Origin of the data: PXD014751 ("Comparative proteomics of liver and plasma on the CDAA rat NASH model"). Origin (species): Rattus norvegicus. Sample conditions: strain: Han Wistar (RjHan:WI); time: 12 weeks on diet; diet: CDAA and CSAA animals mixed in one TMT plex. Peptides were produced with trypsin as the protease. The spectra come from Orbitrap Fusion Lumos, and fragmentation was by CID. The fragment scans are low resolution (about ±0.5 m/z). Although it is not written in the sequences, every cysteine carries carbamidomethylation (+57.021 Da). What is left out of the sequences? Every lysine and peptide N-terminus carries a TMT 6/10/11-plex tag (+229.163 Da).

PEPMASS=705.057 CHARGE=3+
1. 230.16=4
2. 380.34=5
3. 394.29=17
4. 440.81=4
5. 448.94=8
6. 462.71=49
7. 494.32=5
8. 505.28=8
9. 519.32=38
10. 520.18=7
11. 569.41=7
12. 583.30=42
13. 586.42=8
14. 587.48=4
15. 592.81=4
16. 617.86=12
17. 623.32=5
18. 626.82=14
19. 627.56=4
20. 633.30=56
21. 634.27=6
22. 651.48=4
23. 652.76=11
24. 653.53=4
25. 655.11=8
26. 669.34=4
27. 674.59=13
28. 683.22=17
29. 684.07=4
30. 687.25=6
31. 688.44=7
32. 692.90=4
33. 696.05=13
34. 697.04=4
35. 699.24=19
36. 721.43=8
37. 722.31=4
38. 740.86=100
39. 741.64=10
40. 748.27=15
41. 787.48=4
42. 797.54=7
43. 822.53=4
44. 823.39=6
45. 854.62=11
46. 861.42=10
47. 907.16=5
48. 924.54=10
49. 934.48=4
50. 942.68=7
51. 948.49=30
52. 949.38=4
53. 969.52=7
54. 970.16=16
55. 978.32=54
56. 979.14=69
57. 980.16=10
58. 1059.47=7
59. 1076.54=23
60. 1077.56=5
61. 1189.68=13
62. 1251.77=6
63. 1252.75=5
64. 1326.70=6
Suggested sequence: AKEHLQSLDINCAR (prob. 0.99)
PTMs: only the fixed ones
Share of listed intensity explained: 64%
Bond coverage: 12 of 13
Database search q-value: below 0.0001
Organism: Rattus norvegicus
Order taken from the database: K2-E3
Assignments:
b(3)++: 394.29
b(4)++: 462.71
b(5)++: 519.32
b(6)++: 583.30
y(10)-H2O++: 586.42
b(7)-H2O++: 617.86
b(7)++: 626.82
y(5): 633.30
y(5) 13C: 634.27
b(8)-H2O++: 674.59
b(8)++: 683.22
parent-H2O+++: 699.24
b(9)++: 740.86
y(6): 748.27
b(3): 787.48
b(10)++: 797.54
b(11)++: 854.62
y(7): 861.42
y(13)++: 907.16
b(4): 924.54
b(12)++: 934.48
y(8): 948.49
y(8) 13C: 949.38
b(13)++: 970.16
y(9)-NH3: 1059.47
y(9): 1076.54
y(9) 13C: 1077.56
y(10): 1189.68
b(7): 1252.75
y(11): 1326.70